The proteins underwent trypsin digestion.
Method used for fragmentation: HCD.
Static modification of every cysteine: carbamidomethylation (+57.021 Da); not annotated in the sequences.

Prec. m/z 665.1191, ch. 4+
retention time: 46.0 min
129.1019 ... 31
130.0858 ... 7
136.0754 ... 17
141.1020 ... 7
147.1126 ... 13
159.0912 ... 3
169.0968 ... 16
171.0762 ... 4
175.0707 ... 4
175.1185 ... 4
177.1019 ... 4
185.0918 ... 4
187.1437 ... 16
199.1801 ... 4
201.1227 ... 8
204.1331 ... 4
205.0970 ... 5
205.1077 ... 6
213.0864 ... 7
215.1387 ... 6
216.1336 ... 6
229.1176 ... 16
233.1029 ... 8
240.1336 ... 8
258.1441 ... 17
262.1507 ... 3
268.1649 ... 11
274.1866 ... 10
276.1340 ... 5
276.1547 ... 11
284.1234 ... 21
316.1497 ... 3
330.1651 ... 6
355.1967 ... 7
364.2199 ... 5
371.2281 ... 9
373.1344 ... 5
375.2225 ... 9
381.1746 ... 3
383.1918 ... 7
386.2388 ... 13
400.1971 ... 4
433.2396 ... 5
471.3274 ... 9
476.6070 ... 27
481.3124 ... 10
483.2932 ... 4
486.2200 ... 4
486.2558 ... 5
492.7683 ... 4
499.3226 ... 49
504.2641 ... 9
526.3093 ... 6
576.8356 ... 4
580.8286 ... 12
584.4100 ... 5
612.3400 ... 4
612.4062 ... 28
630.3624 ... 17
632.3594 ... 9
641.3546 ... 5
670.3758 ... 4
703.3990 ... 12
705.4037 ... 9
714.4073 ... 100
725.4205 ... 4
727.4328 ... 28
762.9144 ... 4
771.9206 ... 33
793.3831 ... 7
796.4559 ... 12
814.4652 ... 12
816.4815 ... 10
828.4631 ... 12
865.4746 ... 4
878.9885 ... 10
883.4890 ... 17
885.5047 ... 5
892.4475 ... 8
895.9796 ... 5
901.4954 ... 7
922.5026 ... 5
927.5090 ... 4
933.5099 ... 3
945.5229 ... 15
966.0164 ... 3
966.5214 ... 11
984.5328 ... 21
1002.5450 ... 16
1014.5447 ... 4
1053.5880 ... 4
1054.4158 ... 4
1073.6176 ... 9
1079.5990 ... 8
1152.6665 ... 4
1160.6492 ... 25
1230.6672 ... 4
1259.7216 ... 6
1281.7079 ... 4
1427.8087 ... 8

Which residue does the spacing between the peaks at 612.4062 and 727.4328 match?
Measured gap 115.0266 versus residue mass 115.0269: a match to aspartate (D).

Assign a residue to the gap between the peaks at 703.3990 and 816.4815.
Between the peaks lies a gap of 113.0825, matching leucine or isoleucine (L/I), for which the residue mass is 113.0841.

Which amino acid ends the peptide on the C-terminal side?
K, that is, lysine.

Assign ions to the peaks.
129.10 y1-H2O, 130.09 y1-NH3, 147.11 y1, 169.10 b2-NH3, 175.07 internal SS, 185.09 internal DP-CO, 187.14 internal TI-CO, 201.12 internal SL, 213.09 internal DP, 215.14 internal TI, 216.13 internal SK, 229.12 internal ID, 258.14 y2-H2O, 268.16 internal PAV, 276.15 y2, 284.12 internal DPA, 316.15 internal IDS, 330.17 internal TID, 355.20 internal PAVS, 364.22 b7 2+, 371.23 internal KEL, 375.22 y3, 383.19 internal DPAV, 386.24 b4, 471.33 a5, 476.61 y13 3+, 481.31 b5-H2O, 483.29 internal PAVSK, 486.26 y4-H2O, 492.77 b10-H2O 2+, 499.32 b5, 504.26 y4, 580.83 y10 2+, 584.41 a6, 612.41 b6, 630.36 y11 2+, 632.36 y5, 703.40 y6, 705.40 y13-H2O 2+, 714.41 y13 2+, 727.43 b7, 762.91 y14-H2O 2+, 771.92 y14 2+, 796.46 b8-H2O, 814.47 b8, 816.48 y7, 828.46 y15 2+, 878.99 y16 2+, 883.49 b9-H2O, 901.50 b9, 922.50 y17 2+, 927.51 y8-H2O, 945.52 y8, 966.02 y18 2+, 984.53 b10-H2O, 1002.55 b10, 1073.62 y9, 1160.65 y10, 1259.72 y11, 1427.81 y13

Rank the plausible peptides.
KGSLLIDSSTIDPAVSKELAKEVEK
Probability: 0.99
Lower-ranked matches: none found

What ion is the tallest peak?
m/z 714.4073 represents y13 2+, namely the last 13 residues (PAVSKELAKEVEK), charge 2+.

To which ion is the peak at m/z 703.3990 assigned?
The peak at m/z 703.3990 is assigned to y6, which represents the last 6 residues (AKEVEK), charge 1+.